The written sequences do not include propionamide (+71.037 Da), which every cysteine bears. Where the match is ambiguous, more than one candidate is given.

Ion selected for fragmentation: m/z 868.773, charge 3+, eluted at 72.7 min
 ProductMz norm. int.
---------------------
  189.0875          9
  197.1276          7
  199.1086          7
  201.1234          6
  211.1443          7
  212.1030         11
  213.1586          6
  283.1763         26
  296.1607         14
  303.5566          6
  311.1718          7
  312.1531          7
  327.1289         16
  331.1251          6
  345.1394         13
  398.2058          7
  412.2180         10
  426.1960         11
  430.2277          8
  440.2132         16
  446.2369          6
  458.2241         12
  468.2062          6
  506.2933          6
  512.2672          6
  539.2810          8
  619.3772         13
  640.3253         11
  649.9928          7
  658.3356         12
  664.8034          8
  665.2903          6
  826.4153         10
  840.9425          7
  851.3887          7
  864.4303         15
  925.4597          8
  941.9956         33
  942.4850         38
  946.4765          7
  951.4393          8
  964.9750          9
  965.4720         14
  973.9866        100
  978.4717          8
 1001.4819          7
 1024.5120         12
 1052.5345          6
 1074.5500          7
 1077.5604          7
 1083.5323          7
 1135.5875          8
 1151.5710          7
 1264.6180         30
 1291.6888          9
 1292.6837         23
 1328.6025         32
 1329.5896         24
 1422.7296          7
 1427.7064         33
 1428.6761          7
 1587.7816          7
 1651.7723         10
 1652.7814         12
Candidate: GWTIVTPPTPIIPDDHPLWM(+15.99)SSK
How sure: highly likely
Runners-up: n/a
Formula: C121H182N28O34S
Theoretical neutral mass: 2603.3094 Da
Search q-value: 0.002
Order taken from the database: G1-V5, P8-T9, P10-I12, P13-D15, P17-W19, M20-K23
Assignments: y17++ 973.9866, y11+ 1328.6025, y7+ 864.4303, internal TPP 296.1607, y17-NH3++ 965.4720, internal PPTPII 619.3772, y18++ 1024.5120, y14++ 826.4153, y17-H2O++ 964.9750, y11++ 664.8034, y16++ 925.4597, y8+ 1001.4819, y4+ 468.2062

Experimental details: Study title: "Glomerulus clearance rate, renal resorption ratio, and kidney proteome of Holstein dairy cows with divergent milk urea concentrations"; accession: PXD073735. Material from Bos taurus was analysed. Conditions of this sample: strain: German Holstein; material: kidney cortex and medulla; medium: total mixed ration, 15% crude protein. Protease used: trypsin. MS instrument: Q Exactive HF.